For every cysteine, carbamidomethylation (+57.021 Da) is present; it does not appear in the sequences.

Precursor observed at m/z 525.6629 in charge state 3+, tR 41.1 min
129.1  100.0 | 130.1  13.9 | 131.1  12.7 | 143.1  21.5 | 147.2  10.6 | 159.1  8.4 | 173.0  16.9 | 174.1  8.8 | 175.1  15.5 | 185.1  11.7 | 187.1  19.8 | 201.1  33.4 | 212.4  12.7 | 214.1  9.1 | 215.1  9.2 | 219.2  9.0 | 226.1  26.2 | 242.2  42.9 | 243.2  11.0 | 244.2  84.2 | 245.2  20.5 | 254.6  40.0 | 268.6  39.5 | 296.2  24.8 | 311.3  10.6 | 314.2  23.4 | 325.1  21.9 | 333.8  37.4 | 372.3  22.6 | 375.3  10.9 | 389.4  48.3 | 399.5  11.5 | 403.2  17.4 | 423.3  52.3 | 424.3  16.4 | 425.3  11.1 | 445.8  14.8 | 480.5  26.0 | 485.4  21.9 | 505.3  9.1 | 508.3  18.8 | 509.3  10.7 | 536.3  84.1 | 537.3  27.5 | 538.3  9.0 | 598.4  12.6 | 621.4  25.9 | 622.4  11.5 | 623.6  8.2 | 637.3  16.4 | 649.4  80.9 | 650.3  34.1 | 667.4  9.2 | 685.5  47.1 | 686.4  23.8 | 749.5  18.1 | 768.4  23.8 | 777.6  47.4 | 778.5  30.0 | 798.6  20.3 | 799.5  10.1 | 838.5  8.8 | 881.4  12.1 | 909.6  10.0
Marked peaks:
- y1 +K, 147.2
- y2 +P, 244.2
- y3 +K, 372.3
- y4 +L, 485.4
- y5 +L, 598.4
- y6 +S, 685.5
- y7 +L, 798.6
- b3 +RHE, 423.3
- b3^2, 212.4
- b4 +I, 536.3
- b4^2, 268.6
- b5 +L, 649.4
- b6 +Q, 777.6
- b6^2, 389.4
- b7^2 +L, 445.8
- y8-17, 909.6
- a4, 508.3
- a5, 621.4
- a1 or y1-18, 129.1
- b3 iso1, 424.3
- b4 iso1, 537.3
- b5 iso1, 650.3
- y6 iso1, 686.4
- b6 iso1, 778.5
- y7 iso1, 799.5
ID: RHEILQLSLLKPK - very strong, 99%
PTMs: none
Elemental formula: C72H127N21O18
Theoretical neutral mass: 1573.9668 Da
Mass error: +0.0 ppm
Matched intensity: 57%
Organism: Mycolicibacterium smegmatis
Residues whose order the peaks leave open: R1-E3

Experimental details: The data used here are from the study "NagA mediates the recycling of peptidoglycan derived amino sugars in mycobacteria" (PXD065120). Species sampled: Mycolicibacterium smegmatis. Recorded for this sample: material: whole cells; medium: Middlebrook 7H9; time: mid-exponential phase (OD600 0.8); genotype: wild type. Protease for the digest: trypsin. Spectra were acquired on Orbitrap Fusion. Fragment m/z values are accurate only to about 0.5.